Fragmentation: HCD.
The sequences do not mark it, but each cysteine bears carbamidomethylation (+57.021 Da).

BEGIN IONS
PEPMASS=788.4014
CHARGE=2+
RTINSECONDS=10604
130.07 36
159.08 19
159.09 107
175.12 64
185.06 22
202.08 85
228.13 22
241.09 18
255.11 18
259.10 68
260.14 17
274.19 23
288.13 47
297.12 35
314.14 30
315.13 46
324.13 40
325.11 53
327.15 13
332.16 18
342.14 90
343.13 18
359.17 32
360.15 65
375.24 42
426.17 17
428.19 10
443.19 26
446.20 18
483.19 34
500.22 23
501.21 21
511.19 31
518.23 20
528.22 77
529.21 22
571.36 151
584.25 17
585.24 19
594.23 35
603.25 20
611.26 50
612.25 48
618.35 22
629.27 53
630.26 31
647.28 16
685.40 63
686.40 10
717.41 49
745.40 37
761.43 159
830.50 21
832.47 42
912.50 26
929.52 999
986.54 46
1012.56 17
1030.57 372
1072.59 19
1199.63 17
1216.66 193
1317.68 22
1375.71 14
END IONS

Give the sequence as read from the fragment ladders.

Precursor (2+) at m/z 788.4014: neutral mass 1574.788 Da.

y series | from C-terminus | start H2O + H+ (19.018):
y1 175.12: +156.10 = R
y2 274.19: +99.07 = V
y3 375.24: +101.05 = T
y5 571.36: +196.12 = a gap that fits P + V (order open)
y6 685.40: +114.04 = N
y7 832.47: +147.07 = F
y8 929.52: +97.05 = P
y9 1030.57: +101.05 = T
y10 1216.66: +186.09 = W
Subtract the last y ion from the whole peptide (MH+): 359.14 = a gap (residues unknown)

b ladder (N-terminus first), start = proton (1.007):
b2 202.08: +201.07 = a gap that fits N + S (order open)
b3 259.10: +57.02 = G
b4 360.15: +101.05 = T
b6 647.28: +287.13 = a gap that fits M + R, or T + W (order open)

The steps fix <201.07>GTWTPFN<196.12>TVR, where a mass stands for residues that they leave open.

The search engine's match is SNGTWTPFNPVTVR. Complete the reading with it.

201.07 Da is SN, whose residues add up to 201.075.
196.12 Da is PV, whose residues add up to 196.121.
Peptide mass: 1574.784 Da (calculated).

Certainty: 0.99
Peak identities: 159.08: int(GT), 159.09: imm. W, 175.12: y1, 185.06: b2-NH3, 202.08: b2, 241.09: b3-H2O, 259.10: b3, 260.14: int(TW-CO), 274.19: y2, 288.13: int(TW), 332.16: a4, 342.14: b4-H2O, 343.13: b4-NH3, 359.17: int(PFN), 360.15: b4, 375.24: y3, 446.20: int(GTWT), 528.22: b5-H2O, 571.36: y5, 629.27: b6-H2O, 647.28: b6, 685.40: y6, 832.47: y7, 912.50: y8-NH3, 929.52: y8, 1012.56: y9-H2O, 1030.57: y9, 1199.63: y10-NH3, 1216.66: y10